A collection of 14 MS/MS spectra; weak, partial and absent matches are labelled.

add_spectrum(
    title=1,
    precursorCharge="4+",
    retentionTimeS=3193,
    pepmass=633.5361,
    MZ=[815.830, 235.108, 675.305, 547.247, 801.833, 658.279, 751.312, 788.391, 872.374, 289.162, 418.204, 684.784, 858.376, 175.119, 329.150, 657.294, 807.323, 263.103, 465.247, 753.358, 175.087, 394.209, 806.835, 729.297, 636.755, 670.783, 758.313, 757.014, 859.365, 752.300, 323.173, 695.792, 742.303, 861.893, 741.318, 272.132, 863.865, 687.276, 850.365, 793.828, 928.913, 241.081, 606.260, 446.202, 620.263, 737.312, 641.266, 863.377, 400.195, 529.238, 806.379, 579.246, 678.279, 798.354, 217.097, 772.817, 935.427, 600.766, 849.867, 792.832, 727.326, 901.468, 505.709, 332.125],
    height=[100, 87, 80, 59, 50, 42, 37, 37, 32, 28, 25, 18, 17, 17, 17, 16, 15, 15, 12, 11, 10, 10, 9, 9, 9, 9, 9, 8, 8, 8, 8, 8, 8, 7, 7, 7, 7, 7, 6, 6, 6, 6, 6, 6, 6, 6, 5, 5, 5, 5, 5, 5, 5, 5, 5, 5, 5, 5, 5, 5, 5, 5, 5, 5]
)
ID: DFSALESQLQDTQELLQEENR + a calcium ion in place of two protons (+37.947 Da) (site open)
Confidence in the match: weak, 40%
Fragment ions:
| m/z | ion |
|---|---|
| 175.119 | y(1) |
| 289.162 | y(2) |
| 418.204 | y(3) |
| 547.247 | y(4) |
| 675.305 | y(5) |
| 788.391 | y(6) |
| 901.468 | y(7) |
| 263.103 | b(2) |
| 272.132 | y(2)-17 |
| 400.195 | y(3)-18 |
| 529.238 | y(4)-18 |
| 657.294 | y(5)-18 |
| 658.279 | y(5)-17 |
| 329.150 | y(5)-18^2 |
| 332.125 | b(3)-18 |
| 235.108 | a(2) |

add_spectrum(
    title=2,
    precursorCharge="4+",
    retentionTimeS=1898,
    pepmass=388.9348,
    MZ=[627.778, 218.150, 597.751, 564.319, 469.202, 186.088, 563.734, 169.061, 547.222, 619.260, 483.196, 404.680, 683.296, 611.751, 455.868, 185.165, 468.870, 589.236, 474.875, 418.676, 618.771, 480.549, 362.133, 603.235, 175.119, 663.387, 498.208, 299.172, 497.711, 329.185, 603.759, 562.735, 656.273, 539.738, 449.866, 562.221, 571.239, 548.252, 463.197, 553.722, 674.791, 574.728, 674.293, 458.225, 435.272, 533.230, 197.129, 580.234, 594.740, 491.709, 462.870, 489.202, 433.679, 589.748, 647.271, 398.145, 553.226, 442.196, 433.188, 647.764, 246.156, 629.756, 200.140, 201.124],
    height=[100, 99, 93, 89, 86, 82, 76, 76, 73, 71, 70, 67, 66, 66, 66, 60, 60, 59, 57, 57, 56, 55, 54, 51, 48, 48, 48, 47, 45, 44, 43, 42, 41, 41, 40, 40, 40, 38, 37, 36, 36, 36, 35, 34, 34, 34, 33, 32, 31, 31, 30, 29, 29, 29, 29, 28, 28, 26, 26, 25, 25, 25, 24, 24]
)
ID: no reliable match

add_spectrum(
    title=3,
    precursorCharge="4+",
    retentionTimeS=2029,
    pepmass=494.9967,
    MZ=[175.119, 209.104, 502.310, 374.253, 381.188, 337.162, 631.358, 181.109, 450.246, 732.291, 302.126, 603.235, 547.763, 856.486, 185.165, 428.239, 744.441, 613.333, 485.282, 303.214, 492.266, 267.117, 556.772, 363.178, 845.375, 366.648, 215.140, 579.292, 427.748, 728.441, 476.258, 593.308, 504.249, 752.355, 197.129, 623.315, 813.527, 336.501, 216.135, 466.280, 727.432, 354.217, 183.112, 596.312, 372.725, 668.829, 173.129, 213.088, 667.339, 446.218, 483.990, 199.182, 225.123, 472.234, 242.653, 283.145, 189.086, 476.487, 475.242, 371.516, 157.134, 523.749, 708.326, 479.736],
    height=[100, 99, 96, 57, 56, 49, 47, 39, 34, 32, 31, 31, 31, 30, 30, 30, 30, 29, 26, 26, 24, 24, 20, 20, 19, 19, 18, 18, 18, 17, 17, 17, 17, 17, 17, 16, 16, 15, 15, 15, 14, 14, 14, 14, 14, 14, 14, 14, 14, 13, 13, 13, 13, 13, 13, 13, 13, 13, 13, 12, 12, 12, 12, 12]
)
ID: HATALEELSEQLEQAKR + an aluminium ion in place of three protons (+23.958 Da) (site open)
Confidence in the match: strong, 90%
Fragment ions:
| m/z | ion |
|---|---|
| 175.119 | y(1) |
| 303.214 | y(2) |
| 374.253 | y(3) |
| 502.310 | y(4) |
| 631.358 | y(5) |
| 744.441 | y(6) |
| 372.725 | y(6)^2 |
| 556.772 | y(9)^2 |
| 371.516 | y(9)^3 |
| 209.104 | b(2) |
| 381.188 | b(4) |
| 623.315 | b(6) |
| 752.355 | b(7) |
| 485.282 | y(4)-17 |
| 613.333 | y(5)-18 |
| 427.748 | y(7)-18^2 |
| 428.239 | y(7)-17^2 |
| 504.249 | y(8)-18^2 |
| 547.763 | y(9)-18^2 |
| 668.829 | y(11)-18^2 |
| 363.178 | b(4)-18 |
| 476.258 | b(5)-18 |
| 181.109 | a(2) |

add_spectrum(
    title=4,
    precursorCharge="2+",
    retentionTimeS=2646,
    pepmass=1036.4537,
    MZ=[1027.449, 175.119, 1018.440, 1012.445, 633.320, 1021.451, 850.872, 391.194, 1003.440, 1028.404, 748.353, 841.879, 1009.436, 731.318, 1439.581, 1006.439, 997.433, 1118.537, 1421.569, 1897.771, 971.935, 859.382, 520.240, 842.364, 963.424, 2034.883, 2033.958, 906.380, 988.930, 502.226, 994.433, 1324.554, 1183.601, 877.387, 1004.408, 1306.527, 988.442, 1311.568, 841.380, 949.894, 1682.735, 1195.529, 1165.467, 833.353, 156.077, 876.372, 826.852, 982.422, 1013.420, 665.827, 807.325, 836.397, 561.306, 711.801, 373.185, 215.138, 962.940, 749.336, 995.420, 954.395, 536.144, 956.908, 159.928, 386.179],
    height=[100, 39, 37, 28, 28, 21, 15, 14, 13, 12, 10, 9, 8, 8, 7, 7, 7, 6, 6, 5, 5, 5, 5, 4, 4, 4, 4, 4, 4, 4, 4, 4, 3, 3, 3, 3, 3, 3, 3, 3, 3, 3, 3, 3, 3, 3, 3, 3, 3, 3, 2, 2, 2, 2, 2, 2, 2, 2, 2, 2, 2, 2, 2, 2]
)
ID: no peptide assigned

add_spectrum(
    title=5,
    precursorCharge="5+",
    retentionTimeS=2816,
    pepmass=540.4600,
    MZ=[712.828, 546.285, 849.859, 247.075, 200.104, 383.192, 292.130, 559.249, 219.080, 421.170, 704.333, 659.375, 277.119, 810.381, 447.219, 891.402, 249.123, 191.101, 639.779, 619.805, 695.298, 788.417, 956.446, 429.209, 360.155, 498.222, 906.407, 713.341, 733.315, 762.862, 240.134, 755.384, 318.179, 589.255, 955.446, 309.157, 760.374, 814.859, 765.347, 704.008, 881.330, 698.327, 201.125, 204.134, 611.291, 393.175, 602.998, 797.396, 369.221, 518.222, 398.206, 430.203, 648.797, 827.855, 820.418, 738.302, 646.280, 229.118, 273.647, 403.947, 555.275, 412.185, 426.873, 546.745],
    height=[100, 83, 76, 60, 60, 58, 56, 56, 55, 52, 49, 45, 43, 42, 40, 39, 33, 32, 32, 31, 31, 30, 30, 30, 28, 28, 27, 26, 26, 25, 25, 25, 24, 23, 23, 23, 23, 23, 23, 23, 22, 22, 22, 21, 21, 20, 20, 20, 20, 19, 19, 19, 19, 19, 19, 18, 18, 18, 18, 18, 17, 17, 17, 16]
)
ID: SGFEPASLKEEVGEEAIVELVENGK plus a calcium ion in place of two protons (+37.947 Da), site not determined
Confidence in the match: strong, 90%
Fragment ions:
| m/z | ion |
|---|---|
| 204.134 | y(2) |
| 318.179 | y(3) |
| 447.219 | y(4) |
| 546.285 | y(5) |
| 273.647 | y(5)^2 |
| 659.375 | y(6) |
| 788.417 | y(7) |
| 619.805 | y(11)^2 |
| 712.828 | y(13)^2 |
| 891.402 | y(16)^2 |
| 955.446 | y(17)^2 |
| 704.008 | y(19)^3 |
| 292.130 | b(3) |
| 421.170 | b(4) |
| 518.222 | b(5) |
| 589.255 | b(6) |
| 849.859 | b(16)^2 |
| 906.407 | b(17)^2 |
| 429.209 | y(4)-18 |
| 611.291 | y(11)-17^2 |
| 704.333 | y(13)-17^2 |
| 393.175 | a(4) |
| 229.118 | internal EV |
| 249.123 | internal FE-28 |
| 277.119 | internal FE |

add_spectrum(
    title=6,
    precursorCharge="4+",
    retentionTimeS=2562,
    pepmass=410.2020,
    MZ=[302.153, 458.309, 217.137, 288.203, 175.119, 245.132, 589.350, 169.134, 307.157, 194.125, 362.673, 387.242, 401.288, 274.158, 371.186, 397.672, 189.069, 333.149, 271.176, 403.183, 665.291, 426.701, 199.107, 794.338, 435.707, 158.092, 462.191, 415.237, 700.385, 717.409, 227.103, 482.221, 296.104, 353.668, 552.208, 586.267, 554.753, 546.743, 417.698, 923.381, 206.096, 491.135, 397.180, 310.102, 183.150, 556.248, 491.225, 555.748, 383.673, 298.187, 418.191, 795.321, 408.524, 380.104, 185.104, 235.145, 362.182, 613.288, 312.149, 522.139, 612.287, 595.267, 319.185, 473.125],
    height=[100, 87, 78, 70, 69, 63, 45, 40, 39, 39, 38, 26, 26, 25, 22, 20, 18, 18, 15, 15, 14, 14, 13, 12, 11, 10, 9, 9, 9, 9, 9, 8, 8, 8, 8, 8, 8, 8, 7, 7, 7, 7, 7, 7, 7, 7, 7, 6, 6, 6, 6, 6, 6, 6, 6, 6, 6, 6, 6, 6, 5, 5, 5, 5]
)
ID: IMGIPEEEQMGLLR and a sodium ion in place of a proton (+21.982 Da), position not fixed by the fragments
Confidence in the match: strong, 90%
Fragment ions:
| m/z | ion |
|---|---|
| 175.119 | y(1) |
| 288.203 | y(2) |
| 401.288 | y(3) |
| 458.309 | y(4) |
| 589.350 | y(5) |
| 717.409 | y(6) |
| 612.287 | y(10)^2 |
| 245.132 | b(2) |
| 302.153 | b(3) |
| 415.237 | b(4) |
| 158.092 | y(1)-17 |
| 271.176 | y(2)-17 |
| 700.385 | y(6)-17 |
| 554.753 | y(9)-18^2 |
| 217.137 | a(2) |
| 274.158 | a(3) |
| 387.242 | a(4) |
| 189.069 | internal MG |
| 199.107 | internal PE-28 |
| 227.103 | internal PE |

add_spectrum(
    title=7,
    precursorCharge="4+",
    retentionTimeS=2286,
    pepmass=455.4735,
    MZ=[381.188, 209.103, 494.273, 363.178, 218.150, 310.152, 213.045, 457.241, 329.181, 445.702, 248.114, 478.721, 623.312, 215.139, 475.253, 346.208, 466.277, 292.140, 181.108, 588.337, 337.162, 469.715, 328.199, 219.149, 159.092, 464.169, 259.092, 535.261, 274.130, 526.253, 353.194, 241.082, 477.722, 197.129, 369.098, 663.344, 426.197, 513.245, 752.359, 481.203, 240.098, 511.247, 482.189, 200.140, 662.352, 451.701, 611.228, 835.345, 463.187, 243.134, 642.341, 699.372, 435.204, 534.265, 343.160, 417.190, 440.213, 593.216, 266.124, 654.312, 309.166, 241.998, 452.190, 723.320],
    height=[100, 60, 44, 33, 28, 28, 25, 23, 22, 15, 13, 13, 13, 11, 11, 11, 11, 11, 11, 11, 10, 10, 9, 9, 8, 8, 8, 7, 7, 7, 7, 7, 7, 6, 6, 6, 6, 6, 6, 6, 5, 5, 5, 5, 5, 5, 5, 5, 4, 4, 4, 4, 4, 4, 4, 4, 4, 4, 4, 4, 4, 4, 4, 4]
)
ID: HATALEELSEQLEQAK with a sodium ion in place of a proton (+21.982 Da); the site is not settled
Confidence in the match: strong, 90%
Fragment ions:
| m/z | ion |
|---|---|
| 218.150 | y(2) |
| 346.208 | y(3) |
| 475.253 | y(4) |
| 588.337 | y(5) |
| 477.722 | y(8)^2 |
| 534.265 | y(9)^2 |
| 209.103 | b(2) |
| 310.152 | b(3) |
| 381.188 | b(4) |
| 494.273 | b(5) |
| 623.312 | b(6) |
| 752.359 | b(7) |
| 200.140 | y(2)-18 |
| 328.199 | y(3)-18 |
| 329.181 | y(3)-17 |
| 457.241 | y(4)-18 |
| 699.372 | y(6)-17 |
| 654.312 | y(11)-18^2 |
| 292.140 | b(3)-18 |
| 363.178 | b(4)-18 |
| 181.108 | a(2) |
| 353.194 | a(4) |
| 466.277 | a(5) |
| 215.139 | internal LE-28 |
| 241.082 | internal EE-18 |
| 243.134 | internal LE |
| 259.092 | internal EE |

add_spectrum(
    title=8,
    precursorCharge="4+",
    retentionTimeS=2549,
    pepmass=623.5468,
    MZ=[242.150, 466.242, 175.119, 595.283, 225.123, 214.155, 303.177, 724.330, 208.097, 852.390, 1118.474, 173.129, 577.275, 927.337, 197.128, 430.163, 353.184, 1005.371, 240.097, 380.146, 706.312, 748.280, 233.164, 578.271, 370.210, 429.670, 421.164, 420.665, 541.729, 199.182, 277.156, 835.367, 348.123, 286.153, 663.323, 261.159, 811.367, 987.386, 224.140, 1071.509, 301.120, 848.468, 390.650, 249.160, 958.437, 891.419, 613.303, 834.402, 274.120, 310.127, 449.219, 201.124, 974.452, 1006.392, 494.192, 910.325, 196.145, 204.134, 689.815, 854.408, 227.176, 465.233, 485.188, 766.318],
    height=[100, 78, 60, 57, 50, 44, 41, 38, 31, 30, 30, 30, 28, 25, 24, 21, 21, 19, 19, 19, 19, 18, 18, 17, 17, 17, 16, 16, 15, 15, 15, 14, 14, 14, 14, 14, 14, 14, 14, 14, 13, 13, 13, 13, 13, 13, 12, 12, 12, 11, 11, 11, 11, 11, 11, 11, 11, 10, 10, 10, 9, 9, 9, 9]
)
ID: LQQLFNHTMFILEQEEYQR with an aluminium ion in place of three protons (+23.958 Da); the site is not settled
Confidence in the match: strong, 90%
Fragment ions:
| m/z | ion |
|---|---|
| 175.119 | y(1) |
| 303.177 | y(2) |
| 466.242 | y(3) |
| 595.283 | y(4) |
| 748.280 | y(5) |
| 1005.371 | y(7) |
| 1118.474 | y(8) |
| 689.815 | y(10)^2 |
| 242.150 | b(2) |
| 370.210 | b(3) |
| 286.153 | y(2)-17 |
| 449.219 | y(3)-17 |
| 577.275 | y(4)-18 |
| 429.670 | y(6)-18^2 |
| 430.163 | y(6)-17^2 |
| 987.386 | y(7)-18 |
| 494.192 | y(7)-18^2 |
| 224.140 | b(2)-18 |
| 225.123 | b(2)-17 |
| 353.184 | b(3)-17 |
| 214.155 | a(2) |
| 199.182 | internal IL-28 |
| 227.176 | internal IL |
| 233.164 | internal LF-28 |
| 261.159 | internal LF |

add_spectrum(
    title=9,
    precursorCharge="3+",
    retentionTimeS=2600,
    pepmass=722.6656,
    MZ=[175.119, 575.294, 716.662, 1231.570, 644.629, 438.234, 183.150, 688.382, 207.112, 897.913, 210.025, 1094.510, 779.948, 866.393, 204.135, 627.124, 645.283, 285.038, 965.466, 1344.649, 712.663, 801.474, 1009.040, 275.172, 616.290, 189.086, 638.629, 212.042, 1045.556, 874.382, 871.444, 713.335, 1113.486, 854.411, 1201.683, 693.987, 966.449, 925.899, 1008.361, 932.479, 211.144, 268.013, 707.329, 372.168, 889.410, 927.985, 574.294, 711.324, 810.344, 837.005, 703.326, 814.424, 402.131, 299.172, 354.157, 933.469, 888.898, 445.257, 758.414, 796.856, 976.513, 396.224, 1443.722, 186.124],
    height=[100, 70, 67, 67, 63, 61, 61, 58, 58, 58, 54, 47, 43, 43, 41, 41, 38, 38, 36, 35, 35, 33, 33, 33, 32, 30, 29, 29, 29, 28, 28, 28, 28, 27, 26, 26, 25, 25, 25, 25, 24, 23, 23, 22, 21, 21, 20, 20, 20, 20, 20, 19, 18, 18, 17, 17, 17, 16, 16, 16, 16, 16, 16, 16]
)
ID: no peptide assigned

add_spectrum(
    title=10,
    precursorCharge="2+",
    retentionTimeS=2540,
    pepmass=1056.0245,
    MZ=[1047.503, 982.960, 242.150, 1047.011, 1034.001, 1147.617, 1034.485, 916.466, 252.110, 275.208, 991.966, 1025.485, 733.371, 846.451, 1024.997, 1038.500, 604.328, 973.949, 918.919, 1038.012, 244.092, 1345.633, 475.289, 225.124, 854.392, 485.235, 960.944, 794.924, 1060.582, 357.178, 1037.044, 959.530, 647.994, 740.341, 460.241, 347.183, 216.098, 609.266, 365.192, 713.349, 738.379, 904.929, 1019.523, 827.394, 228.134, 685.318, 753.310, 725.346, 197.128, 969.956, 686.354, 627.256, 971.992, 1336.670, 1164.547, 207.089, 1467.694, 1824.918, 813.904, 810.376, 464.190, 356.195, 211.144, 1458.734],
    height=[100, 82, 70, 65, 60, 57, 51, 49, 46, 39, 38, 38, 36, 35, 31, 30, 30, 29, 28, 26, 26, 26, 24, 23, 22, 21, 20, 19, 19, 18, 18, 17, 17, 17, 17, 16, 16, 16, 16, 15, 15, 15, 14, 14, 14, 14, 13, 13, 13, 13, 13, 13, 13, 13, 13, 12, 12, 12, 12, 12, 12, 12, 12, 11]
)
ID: unassigned

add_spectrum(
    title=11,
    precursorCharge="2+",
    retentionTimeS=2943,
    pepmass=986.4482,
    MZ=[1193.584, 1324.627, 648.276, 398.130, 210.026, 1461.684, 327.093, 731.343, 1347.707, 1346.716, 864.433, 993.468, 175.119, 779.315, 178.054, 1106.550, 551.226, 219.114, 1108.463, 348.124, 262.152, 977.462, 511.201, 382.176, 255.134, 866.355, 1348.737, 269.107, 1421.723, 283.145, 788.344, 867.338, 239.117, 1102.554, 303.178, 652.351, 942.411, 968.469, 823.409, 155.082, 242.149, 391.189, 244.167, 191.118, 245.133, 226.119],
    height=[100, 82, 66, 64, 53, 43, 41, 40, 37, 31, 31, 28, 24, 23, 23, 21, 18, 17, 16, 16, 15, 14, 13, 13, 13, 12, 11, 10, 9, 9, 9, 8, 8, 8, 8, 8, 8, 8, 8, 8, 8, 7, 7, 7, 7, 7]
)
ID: N(-17.03)NDALHMSLESLIC(+57.02)ESR
Confidence in the match: very weak, 35%
Not ruled out: NN(-17.03)DALHMSLESLIC(+57.02)ESR (very weak, 35%)
Fragment ions (best match):
| m/z | ion |
|---|---|
| 175.119 | y(1) |
| 262.152 | y(2) |
| 391.189 | y(3) |
| 551.226 | y(4) |
| 864.433 | y(7) |
| 993.468 | y(8) |
| 1106.550 | y(9) |
| 1193.584 | y(10) |
| 1324.627 | y(11) |
| 1461.684 | y(12) |
| 731.343 | y(12)^2 |
| 823.409 | y(14)^2 |
| 327.093 | b(3) |
| 398.130 | b(4) |
| 648.276 | b(6) |
| 779.315 | b(7) |
| 866.355 | b(8) |
| 1108.463 | b(10) |
| 269.107 | internal HM |

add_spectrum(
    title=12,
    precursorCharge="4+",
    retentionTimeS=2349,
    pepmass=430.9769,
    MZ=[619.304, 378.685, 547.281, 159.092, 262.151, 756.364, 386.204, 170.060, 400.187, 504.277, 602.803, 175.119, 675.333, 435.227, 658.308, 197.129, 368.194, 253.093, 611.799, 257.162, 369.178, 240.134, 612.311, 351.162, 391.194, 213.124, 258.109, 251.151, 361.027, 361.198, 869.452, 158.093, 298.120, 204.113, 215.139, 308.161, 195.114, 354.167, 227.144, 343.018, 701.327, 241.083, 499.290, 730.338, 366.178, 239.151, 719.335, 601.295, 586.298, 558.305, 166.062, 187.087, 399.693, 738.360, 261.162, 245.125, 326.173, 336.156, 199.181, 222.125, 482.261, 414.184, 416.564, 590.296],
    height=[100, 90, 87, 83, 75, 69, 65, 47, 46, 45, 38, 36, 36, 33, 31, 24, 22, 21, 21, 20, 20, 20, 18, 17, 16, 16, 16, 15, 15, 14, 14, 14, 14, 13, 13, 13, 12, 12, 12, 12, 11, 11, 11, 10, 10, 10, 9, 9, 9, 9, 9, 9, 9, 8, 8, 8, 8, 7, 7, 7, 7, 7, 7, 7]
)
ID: KQELEE(-18.01)ILHDLESR
Confidence in the match: moderate, 75%
Not ruled out: KQELE(-18.01)EILHDLESR (very weak, 10%)
Fragment ions (best match):
| m/z | ion |
|---|---|
| 175.119 | y(1) |
| 262.151 | y(2) |
| 391.194 | y(3) |
| 504.277 | y(4) |
| 619.304 | y(5) |
| 756.364 | y(6) |
| 378.685 | y(6)^2 |
| 869.452 | y(7) |
| 435.227 | y(7)^2 |
| 547.281 | y(9)^2 |
| 257.162 | b(2) |
| 386.204 | b(3) |
| 499.290 | b(4) |
| 158.093 | y(1)-17 |
| 245.125 | y(2)-17 |
| 601.295 | y(5)-18 |
| 738.360 | y(6)-18 |
| 602.803 | y(10)-18^2 |
| 239.151 | b(2)-18 |
| 240.134 | b(2)-17 |
| 368.194 | b(3)-18 |
| 369.178 | b(3)-17 |
| 482.261 | b(4)-17 |
| 241.083 | internal EE(-18.01) |
| 251.151 | internal LH |
| 253.093 | internal HD |
| 258.109 | internal QE |
| 336.156 | internal LEE(-18.01)-18 |
| 354.167 | internal LEE(-18.01) |
| 366.178 | internal LHD |

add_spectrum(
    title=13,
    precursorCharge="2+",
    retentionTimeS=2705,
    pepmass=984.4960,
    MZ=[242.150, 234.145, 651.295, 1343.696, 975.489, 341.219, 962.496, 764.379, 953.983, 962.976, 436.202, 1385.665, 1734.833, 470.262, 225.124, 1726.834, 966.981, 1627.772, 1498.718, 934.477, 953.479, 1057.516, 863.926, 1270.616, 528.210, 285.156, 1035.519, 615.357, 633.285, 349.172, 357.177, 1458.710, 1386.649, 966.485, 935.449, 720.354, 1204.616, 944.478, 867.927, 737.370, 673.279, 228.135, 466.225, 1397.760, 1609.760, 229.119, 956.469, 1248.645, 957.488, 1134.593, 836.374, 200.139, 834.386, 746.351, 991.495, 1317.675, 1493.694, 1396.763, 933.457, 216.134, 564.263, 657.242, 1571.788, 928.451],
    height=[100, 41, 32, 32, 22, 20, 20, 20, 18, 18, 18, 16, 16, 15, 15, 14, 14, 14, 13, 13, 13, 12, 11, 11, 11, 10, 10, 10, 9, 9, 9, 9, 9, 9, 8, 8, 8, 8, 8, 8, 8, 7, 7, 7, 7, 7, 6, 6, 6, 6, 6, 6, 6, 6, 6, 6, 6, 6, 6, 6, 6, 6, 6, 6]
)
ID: LQVELDNVTGLLSQSDSK plus a sodium ion in place of a proton (+21.982 Da), site not determined
Confidence in the match: strong, 90%
Fragment ions:
| m/z | ion |
|---|---|
| 234.145 | y(2) |
| 349.172 | y(3) |
| 436.202 | y(4) |
| 564.263 | y(5) |
| 651.295 | y(6) |
| 764.379 | y(7) |
| 934.477 | y(9) |
| 1035.519 | y(10) |
| 1134.593 | y(11) |
| 1248.645 | y(12) |
| 1385.665 | y(13) |
| 1498.718 | y(14) |
| 1627.772 | y(15) |
| 1726.834 | y(16) |
| 863.926 | y(16)^2 |
| 242.150 | b(2) |
| 341.219 | b(3) |
| 470.262 | b(4) |
| 720.354 | b(6) |
| 834.386 | b(7) |
| 933.457 | b(8) |
| 1204.616 | b(11) |
| 1734.833 | b(16) |
| 216.134 | y(2)-18 |
| 633.285 | y(6)-18 |
| 1609.760 | y(15)-18 |
| 225.124 | b(2)-17 |
| 975.489 | p-18^2 |
| 200.139 | internal QV-28 |
| 228.135 | internal QV |
| 229.119 | internal VE |
| 357.177 | internal QVE |

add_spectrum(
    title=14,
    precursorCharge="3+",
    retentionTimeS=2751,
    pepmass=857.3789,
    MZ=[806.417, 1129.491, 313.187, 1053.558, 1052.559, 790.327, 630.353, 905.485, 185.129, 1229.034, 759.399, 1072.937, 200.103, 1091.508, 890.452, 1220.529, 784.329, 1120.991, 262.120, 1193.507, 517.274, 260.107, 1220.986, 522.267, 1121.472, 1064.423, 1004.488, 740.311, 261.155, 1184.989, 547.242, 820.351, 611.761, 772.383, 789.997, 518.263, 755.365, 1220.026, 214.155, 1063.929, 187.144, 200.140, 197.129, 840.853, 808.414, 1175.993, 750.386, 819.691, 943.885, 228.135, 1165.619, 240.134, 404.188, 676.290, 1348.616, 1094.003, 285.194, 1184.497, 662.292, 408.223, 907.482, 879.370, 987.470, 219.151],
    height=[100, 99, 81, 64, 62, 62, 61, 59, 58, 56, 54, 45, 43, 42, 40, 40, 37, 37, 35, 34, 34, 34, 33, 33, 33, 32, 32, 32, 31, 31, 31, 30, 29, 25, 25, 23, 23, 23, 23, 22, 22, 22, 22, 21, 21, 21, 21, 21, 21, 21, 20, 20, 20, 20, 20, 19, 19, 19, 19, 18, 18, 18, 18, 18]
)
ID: IAQLEEELEEEQSNMELLNDR and a potassium ion in place of a proton (+37.956 Da), position not fixed by the fragments
Confidence in the match: strong, 90%
Fragment ions:
| m/z | ion |
|---|---|
| 404.188 | y(3) |
| 517.274 | y(4) |
| 630.353 | y(5) |
| 759.399 | y(6) |
| 890.452 | y(7) |
| 1004.488 | y(8) |
| 1091.508 | y(9) |
| 1348.616 | y(11) |
| 943.885 | y(15)^2 |
| 1072.937 | y(17)^2 |
| 1129.491 | y(18)^2 |
| 1193.507 | y(19)^2 |
| 1229.034 | y(20)^2 |
| 819.691 | y(20)^3 |
| 185.129 | b(2) |
| 313.187 | b(3) |
| 987.470 | y(8)-17 |
| 1063.929 | y(17)-18^2 |
| 1064.423 | y(17)-17^2 |
| 1184.497 | y(19)-18^2 |
| 1184.989 | y(19)-17^2 |
| 1220.026 | y(20)-18^2 |
| 1220.529 | y(20)-17^2 |
| 285.194 | a(3) |
| 200.103 | internal AQ |
| 200.140 | internal LN-28 |
| 228.135 | internal LN |

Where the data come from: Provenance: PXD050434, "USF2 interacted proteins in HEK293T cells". Species of origin: Homo sapiens. Sample details: strain: HEK293T; material: cells; genotype: overexpression of GFP-USF2; treatment: GFP-Trap pull-down (bait GFP-USF2); extract: GFP-Trap eluate. Digestion protease: trypsin. Data were collected with HCD fragmentation on Orbitrap Exploris 240.